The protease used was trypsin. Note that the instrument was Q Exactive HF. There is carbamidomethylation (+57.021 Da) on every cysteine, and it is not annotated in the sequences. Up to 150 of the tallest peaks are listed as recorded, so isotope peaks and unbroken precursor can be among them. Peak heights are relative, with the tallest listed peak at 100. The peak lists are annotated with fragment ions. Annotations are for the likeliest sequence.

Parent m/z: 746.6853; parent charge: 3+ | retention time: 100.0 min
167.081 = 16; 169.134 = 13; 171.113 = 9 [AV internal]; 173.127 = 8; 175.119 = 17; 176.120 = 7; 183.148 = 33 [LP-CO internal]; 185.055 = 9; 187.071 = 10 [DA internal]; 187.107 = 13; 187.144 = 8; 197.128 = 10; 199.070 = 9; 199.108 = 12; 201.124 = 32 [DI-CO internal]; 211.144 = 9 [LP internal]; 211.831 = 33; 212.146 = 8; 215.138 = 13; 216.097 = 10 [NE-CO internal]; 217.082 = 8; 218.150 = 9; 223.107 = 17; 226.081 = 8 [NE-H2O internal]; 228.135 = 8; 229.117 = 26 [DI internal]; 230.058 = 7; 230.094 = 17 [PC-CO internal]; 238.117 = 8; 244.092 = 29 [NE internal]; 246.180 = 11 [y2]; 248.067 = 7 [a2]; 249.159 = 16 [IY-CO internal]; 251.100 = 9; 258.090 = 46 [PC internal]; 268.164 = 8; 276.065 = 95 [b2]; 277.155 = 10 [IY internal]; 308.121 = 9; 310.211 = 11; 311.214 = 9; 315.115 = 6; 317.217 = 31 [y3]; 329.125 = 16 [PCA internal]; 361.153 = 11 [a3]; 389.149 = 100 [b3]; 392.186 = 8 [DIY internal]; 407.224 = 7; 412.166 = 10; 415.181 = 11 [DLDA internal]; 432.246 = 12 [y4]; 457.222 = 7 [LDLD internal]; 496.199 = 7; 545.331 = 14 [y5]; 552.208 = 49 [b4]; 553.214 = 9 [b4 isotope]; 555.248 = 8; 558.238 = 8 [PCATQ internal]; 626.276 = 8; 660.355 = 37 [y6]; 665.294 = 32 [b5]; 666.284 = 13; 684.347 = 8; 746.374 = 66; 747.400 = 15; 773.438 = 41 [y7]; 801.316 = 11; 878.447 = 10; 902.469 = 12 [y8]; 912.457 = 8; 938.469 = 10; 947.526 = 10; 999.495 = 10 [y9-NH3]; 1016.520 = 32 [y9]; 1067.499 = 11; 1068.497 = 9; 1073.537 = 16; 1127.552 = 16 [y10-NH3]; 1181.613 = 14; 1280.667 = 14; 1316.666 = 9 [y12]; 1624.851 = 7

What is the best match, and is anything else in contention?
CDIYLPCATQNELDLDAVK (99%)